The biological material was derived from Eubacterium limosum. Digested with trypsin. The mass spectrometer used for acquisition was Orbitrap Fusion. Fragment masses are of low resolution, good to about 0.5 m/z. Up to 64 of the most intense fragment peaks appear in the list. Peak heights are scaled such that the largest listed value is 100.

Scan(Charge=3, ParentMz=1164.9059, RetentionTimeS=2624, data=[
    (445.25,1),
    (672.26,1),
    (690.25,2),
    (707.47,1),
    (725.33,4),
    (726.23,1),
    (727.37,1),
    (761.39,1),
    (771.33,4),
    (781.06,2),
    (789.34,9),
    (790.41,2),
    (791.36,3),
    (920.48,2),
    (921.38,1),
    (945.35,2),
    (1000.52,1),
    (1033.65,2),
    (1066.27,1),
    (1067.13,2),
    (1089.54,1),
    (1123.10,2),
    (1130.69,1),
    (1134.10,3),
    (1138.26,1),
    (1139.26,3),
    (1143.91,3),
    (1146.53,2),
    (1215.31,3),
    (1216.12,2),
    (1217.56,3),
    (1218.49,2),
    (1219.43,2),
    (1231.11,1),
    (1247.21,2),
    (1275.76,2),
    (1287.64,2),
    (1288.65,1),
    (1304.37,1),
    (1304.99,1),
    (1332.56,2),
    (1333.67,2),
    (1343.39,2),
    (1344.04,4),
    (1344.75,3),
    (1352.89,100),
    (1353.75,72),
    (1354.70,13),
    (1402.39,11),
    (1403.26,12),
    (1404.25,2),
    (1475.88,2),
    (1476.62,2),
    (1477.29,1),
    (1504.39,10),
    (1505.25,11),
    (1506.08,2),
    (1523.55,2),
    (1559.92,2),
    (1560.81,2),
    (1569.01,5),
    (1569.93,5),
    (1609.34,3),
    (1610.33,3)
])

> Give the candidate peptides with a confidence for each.
1. AGVEEGM(ox)VPGGGSAFIETLDKVDALIETLEGDEK, secure, 99%

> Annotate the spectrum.
b_8-H2O (771.33) | b_8 (789.34) | b_8 13C (790.41) | y_7 (791.36) | y_8 (920.48) | y_8 13C (921.38) | b_14 (1215.31) | b_14 13C (1216.12) | y_11 (1217.56) | y_11 13C (1218.49) | y_24^2+ (1275.76) | y_26^2+ (1352.89) | y_27^2+ or b_28^2+ (1402.39) | y_29^2+ (1504.39) | y_30^2+ (1569.01) | b_32^2+ (1609.34)

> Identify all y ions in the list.
y7, y8, y11, y24, y26, y29 and y30.

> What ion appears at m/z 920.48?
The peak at m/z 920.48 is y_8: the last 8 residues (ETLEGDEK), charge 1+.

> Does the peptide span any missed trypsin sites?
After K21; 1 in total.

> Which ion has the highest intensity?
m/z 1352.89 = y_26^2+; the last 26 residues (PGGGSAFIETLDKVDALIETLEGDEK), charge 2+.